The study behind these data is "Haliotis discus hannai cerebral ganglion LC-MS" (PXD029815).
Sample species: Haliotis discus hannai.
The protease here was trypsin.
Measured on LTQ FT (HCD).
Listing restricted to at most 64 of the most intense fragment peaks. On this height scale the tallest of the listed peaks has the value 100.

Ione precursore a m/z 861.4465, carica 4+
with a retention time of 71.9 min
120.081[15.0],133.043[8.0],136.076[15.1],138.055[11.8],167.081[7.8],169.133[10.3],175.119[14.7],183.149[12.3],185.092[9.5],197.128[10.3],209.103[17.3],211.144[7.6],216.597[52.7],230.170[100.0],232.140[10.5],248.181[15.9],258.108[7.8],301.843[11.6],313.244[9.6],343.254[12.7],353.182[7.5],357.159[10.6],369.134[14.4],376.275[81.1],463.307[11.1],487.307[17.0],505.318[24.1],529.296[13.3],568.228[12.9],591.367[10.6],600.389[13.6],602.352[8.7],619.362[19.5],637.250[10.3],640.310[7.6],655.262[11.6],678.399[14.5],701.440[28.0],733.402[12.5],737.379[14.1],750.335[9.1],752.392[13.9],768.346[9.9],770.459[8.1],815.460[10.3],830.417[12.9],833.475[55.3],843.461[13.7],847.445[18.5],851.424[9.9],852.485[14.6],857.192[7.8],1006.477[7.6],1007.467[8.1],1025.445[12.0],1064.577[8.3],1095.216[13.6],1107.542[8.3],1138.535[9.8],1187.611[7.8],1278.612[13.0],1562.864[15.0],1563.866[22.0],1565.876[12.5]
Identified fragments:
| m/z | ion |
|---|---|
| 376.275 | y1 +K[TMT6plex] |
| 505.318 | y2 +E |
| 619.362 | y3 +N |
| 733.402 | y4 +N |
| 847.445 | y5 +N |
| 529.296 | y7 2+ +PL |
| 209.103 | b2 +AH |
| 369.134 | b3 +C[Carbamidomethyl] |
| 568.228 | b5 +AQ |
| 655.262 | b6 +S |
| 768.346 | b7 +I |
| 1025.445 | b9 +EQ |
| 1138.535 | b10 +L |
| 487.307 | y2-H2O |
| 830.417 | y5-NH3 |
| 637.250 | b6-H2O |
| 750.335 | b7-H2O |
| 857.192 | parent-NH3 4+ |
| 602.352 | PM[Oxidation]K[TMT6plex] internal |
| 120.081 | imm(F) |
| 133.043 | imm(C(cam)) |
| 230.170 | intact tag |
Best candidate: AHC[Carbamidomethyl]AQSIEQLPM[Oxidation]K[TMT6plex]PFAFPSPLNNNEK[TMT6plex] (confidence 45%); alternatively AHC[Carbamidomethyl]AQSIEQLP[Oxidation]MK[TMT6plex]PFAFPSPLNNNEK[TMT6plex] (confidence 15%); alternatively AHC[Carbamidomethyl]AQSIEQLPMK[TMT6plex]P[Oxidation]FAFPSPLNNNEK[TMT6plex] (confidence 15%); alternatively AHC[Carbamidomethyl]AQSIEQLPMK[TMT6plex]PFAFP[Oxidation]SPLNNNEK[TMT6plex] (confidence 15%)
Neutral mass: 3441.757 Da